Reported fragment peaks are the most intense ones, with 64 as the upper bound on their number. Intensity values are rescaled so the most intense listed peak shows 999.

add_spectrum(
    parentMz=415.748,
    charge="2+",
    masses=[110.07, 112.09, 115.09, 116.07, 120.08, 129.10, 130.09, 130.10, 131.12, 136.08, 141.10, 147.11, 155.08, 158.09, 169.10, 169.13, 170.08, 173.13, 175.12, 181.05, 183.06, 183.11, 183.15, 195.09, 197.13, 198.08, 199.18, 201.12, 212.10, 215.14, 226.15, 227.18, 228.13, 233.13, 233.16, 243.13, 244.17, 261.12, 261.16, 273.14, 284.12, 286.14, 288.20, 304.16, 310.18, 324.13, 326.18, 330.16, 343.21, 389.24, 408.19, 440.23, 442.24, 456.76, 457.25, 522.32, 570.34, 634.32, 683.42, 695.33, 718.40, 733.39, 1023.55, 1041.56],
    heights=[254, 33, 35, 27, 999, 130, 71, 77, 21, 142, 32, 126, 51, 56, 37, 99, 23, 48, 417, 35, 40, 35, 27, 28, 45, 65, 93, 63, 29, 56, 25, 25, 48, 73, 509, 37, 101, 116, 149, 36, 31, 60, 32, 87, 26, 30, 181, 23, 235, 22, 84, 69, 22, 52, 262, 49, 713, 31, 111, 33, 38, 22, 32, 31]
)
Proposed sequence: FLLNPAR, 0.50; or FILNPAR, 0.50
Annotation for the first candidate:
175.12 y1+
343.21 y3+
457.25 y4+
570.34 y5+
683.42 y6+
261.16 b2+
158.09 y1-NH3+
326.18 y3-NH3+
440.23 y4-NH3+
233.16 a2+
141.10 PA-CO internal
169.10 PA internal
199.18 LL-CO internal
212.10 NP internal
227.18 LL internal
228.13 LN internal
112.09 imm(R-NH3)
120.08 imm(F)

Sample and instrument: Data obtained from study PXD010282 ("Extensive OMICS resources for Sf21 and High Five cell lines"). Species listed for the study: Spodoptera frugiperda and Trichoplusia ni. Recorded for this sample: strain: Sf21; material: cells; extract: tryptic peptides, high pH reversed-phase prefractionated; method: MaxQuant Andromeda peak list, HCD FTMS. Protease for the digest: trypsin. Fragment m/z values are singly charged equivalents where a charge could be assigned, and as recorded otherwise.